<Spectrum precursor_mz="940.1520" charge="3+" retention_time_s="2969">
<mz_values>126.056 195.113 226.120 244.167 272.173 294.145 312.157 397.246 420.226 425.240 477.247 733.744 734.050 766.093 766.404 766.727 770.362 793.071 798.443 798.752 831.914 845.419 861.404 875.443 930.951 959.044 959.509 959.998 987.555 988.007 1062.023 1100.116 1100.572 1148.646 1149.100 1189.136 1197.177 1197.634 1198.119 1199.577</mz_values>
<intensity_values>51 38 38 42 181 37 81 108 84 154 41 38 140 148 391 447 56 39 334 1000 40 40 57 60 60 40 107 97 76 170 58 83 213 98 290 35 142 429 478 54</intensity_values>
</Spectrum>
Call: (pyro)-QSILPPPQGPAPIPFQHRGGDSPEAKN (about even, 60%) / something unlisted (about even, 40%)
Precursor neutral mass: 2817.434 Da
Identified fragments:
294.15	b(3)-H2O
312.16	b(3)
397.25	a(4)
425.24	b(4)
770.36	y(14) 2+
875.44	y(16) 2+
988.01	y(19) 2+

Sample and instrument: In terms of species, the sample is from Homo sapiens. Precursor fragmentation: HCD.